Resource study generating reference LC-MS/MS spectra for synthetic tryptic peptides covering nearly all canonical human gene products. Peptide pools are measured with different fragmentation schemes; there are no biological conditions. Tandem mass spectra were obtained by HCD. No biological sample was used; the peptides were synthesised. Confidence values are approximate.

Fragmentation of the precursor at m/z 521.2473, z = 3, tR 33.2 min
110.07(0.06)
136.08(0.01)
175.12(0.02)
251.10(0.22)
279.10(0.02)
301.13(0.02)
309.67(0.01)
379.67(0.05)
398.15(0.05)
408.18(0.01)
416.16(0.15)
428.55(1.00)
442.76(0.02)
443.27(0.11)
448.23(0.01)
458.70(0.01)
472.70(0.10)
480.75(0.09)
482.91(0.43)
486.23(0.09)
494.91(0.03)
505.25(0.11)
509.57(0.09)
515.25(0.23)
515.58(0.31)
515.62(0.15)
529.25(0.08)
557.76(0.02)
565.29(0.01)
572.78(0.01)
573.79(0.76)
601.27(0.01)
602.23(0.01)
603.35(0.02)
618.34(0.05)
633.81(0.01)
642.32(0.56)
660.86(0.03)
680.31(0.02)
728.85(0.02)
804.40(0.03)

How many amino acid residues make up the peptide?
The peptide has 12 residues.

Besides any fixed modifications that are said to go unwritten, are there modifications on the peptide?
No, none.

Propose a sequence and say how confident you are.
1. DYHWRGELGSWR (99%)

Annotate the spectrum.
110.07 is H immonium | 136.08 is Y immonium | 175.12 is y1 | 251.10 is a2 | 279.10 is b2 | 301.13 is int. YH | 309.67 is y5++ | 379.67 is b5++ | 398.15 is b3-H2O | 408.18 is b6++ | 416.16 is b3 | 428.55 is y10+++ | 448.23 is y3 | 472.70 is b7++ | 480.75 is y8++ | 482.91 is y11+++ | 505.25 is y4 | 515.25 is precursor-H2O+++ | 515.58 is precursor-NH3+++ | 529.25 is b8++ | 557.76 is b9++ | 573.79 is y9++ | 601.27 is b10++ | 618.34 is y5 | 633.81 is y10-NH3++ | 642.32 is y10++ | 804.40 is y7